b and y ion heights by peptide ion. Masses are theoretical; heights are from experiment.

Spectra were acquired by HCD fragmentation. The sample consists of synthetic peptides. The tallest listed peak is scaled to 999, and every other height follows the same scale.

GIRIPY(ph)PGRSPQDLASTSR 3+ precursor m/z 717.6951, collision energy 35
171.113 90 b2
175.119 220 y1
262.151 30 y2
327.214 679 b3
440.298 539 b4
450.231 90 y4
487.749 90 y9²⁺
521.268 170 y5
545.781 330 b9²⁺
589.298 90 b10²⁺
609.315 100 y11²⁺
634.352 669 y6
637.826 20 y12²⁺
686.352 509 y13²⁺
701.853 60 b12²⁺
749.379 150 y7
759.367 649 b13²⁺
780.380 190 b6
815.909 110 b14²⁺
851.427 110 b15²⁺
856.394 999 y15²⁺
877.433 90 b7
912.936 220 y16²⁺
934.455 40 b8
974.490 390 y9
1061.522 270 y10

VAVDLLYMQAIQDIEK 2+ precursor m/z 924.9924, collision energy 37
147.113 170 y1
171.113 999 b2
270.181 120 b3
276.155 300 y2
385.208 460 b4
389.239 310 y3
498.292 220 b5
504.266 529 y4
611.376 70 b6
632.325 539 y5
745.409 430 y6
774.440 30 b7
816.446 390 y7
944.505 210 y8
1075.545 420 y9
1238.609 490 y10
1351.693 190 y11
1579.804 30 y13

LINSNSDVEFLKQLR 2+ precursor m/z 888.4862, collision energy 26
175.119 143 y1
227.175 214 b2
288.203 71 y2
341.218 143 b3
416.262 285 y3
544.357 214 y4
657.441 143 y5
718.381 143 y12²⁺
744.352 71 b7
775.402 999 y13²⁺
804.509 214 y6
831.944 214 y14²⁺
933.552 285 y7
1032.620 214 y8
1147.647 143 y9
1234.679 214 y10
1348.722 143 y11
1435.754 143 y12
1549.797 143 y13

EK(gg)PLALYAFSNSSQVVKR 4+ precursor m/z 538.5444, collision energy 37
175.119 949 y1
303.214 420 y2
372.188 589 b2
402.282 490 y3
459.262 200 y8²⁺
501.351 180 y4
502.778 769 y9²⁺
576.312 519 y10²⁺
611.831 529 y11²⁺
629.409 410 y5
653.362 899 b5
693.362 180 y12²⁺
716.441 739 y6
766.446 889 b6
803.473 899 y7
917.516 679 y8
1004.548 999 y9
1151.617 380 y10

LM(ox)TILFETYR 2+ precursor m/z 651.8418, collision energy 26
175.119 20 y1
261.127 420 b2
338.182 30 y2
362.174 220 b3
439.230 70 y3
475.258 120 b4
568.273 140 y4
588.343 40 b5
595.300 90 y9²⁺
715.341 440 y5
828.425 669 y6
941.509 250 y7
1042.557 999 y8
1189.592 30 y9

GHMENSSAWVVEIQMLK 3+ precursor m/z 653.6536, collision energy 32
147.113 130 y1
195.088 70 b2
260.197 80 y2
326.128 60 b3
391.237 180 y3
407.661 20 b8²⁺
430.749 40 y7²⁺
455.171 50 b4
500.701 110 b9²⁺
519.296 150 y4
550.235 60 b10²⁺
569.214 60 b5
599.769 20 b11²⁺
632.380 360 y5
656.246 70 b6
743.278 80 b7
761.423 569 y6
814.315 699 b8
860.491 999 y7
959.559 340 y8
1000.394 420 b9
1099.463 160 b10
1145.639 80 y9
1198.531 20 b11
1216.676 20 y10
1327.574 20 b12

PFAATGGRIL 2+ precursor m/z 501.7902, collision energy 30
245.128 490 b2
316.166 360 b3
379.701 40 b8²⁺
387.203 100 b4
436.243 20 b9²⁺
453.264 20 y9²⁺
458.309 30 y4
488.250 20 b5
515.330 200 y5
616.378 380 y6
687.415 450 y7
758.452 999 y8
905.520 370 y9

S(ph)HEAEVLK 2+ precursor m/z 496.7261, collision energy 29
147.113 999 y1
260.197 460 y2
305.065 160 b2
359.265 140 y3
413.227 120 y7²⁺
434.107 70 b3
559.345 250 y5
634.187 140 b5
688.388 370 y6
733.255 190 b6

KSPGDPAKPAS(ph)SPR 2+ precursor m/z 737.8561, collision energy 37
175.119 183 y1
216.134 225 b2
272.172 310 y2
359.204 295 y3
485.235 999 b5
630.293 113 y12²⁺
653.325 225 b7
694.292 253 y6
781.420 197 b8
990.477 281 y9

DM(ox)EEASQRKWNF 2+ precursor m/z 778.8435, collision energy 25
263.070 290 b2
280.129 129 y2
392.112 226 b3
466.208 193 y3
518.770 64 y8²⁺
521.155 193 b4
546.243 64 b9²⁺
583.291 193 y9²⁺
592.192 97 b5
594.303 97 y4
639.283 709 b10²⁺
647.812 322 y10²⁺
696.304 741 b11²⁺
721.330 999 y11²⁺
750.405 129 y5
878.463 97 y6
963.384 97 b8
965.495 322 y7
1036.532 290 y8
1091.479 226 b9
1165.575 161 y9
1277.558 64 b10
1294.617 97 y10